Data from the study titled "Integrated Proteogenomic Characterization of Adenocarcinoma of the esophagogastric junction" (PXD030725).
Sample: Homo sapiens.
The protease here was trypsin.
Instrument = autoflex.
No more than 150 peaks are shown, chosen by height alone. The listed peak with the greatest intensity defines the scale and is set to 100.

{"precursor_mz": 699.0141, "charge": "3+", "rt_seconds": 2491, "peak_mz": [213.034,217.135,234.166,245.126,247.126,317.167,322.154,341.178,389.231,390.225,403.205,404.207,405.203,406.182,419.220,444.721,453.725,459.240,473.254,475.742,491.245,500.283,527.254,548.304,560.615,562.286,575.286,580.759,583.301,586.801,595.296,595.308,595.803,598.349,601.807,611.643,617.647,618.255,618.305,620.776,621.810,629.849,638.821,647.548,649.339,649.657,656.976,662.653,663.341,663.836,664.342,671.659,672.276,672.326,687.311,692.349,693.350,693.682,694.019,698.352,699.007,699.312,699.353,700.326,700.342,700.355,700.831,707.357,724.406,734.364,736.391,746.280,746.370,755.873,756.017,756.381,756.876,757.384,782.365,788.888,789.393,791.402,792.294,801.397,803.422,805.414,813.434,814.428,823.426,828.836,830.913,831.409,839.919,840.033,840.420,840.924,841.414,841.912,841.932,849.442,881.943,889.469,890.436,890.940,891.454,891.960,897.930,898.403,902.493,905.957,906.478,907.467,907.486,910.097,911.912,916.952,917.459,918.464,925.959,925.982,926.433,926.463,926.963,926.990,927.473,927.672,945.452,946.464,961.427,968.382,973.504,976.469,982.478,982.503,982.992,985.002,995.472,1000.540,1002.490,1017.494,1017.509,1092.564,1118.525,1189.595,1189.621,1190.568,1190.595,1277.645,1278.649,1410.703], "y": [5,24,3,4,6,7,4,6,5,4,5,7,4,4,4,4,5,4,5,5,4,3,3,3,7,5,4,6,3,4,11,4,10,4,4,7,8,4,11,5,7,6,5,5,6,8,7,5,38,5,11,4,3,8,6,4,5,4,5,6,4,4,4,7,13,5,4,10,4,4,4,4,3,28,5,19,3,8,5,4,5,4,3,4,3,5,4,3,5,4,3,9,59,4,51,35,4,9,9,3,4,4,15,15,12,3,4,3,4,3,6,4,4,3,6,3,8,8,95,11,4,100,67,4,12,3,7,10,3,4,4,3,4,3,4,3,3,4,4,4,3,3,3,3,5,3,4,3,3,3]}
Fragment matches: 217.14 a2, 444.72 b9-H2O²⁺, 453.73 b9²⁺, 586.80 y10-NH3²⁺, 595.30 b11²⁺, 595.31 y10²⁺, 595.80 b11²⁺ isotope, 617.65 y17³⁺, 638.82 y11²⁺, 663.34 y5, 664.34 y5 isotope, 672.33 b13-H2O²⁺, 693.35 parent-NH3³⁺, 693.68 parent-NH3³⁺ isotope, 694.02 parent-NH3³⁺ 2nd isotope, 707.36 y12²⁺, 755.87 y13²⁺, 756.38 y13²⁺ isotope, 756.88 y13²⁺ 2nd isotope, 791.40 y14²⁺, 801.40 b8-H2O, 805.41 y7, 830.91 y15-H2O²⁺, 831.41 y15-NH3²⁺, 839.92 y15²⁺, 840.42 y15²⁺ isotope, 840.92 y15²⁺ 2nd isotope, 881.94 y16-NH3²⁺, 890.44 y16²⁺, 890.94 y16²⁺ isotope, 906.48 y8, 907.49 y8 isotope, 916.95 y17-H2O²⁺, 917.46 y17-NH3²⁺, 925.96 y17²⁺, 926.46 y17²⁺ isotope, 926.96 y17²⁺ 2nd isotope, 973.50 y18-H2O²⁺, 982.50 y18²⁺, 1092.56 y9, 1189.60 b11, 1189.62 y10, 1190.60 b11 isotope
Rank 1: MIATPAPHSPWTAAPQYQK - 99%
PTMs: none | Molecular formula: C96H143N25O26S | Monoisotopic mass: 2094.0357 Da | Error: -7.3 ppm | From protein: N-acetylglucosamine-6-sulfatase (GNS, P15586) | Protein positions: 228-246 | Taxon: Homo sapiens | Order taken from the database: P15-K19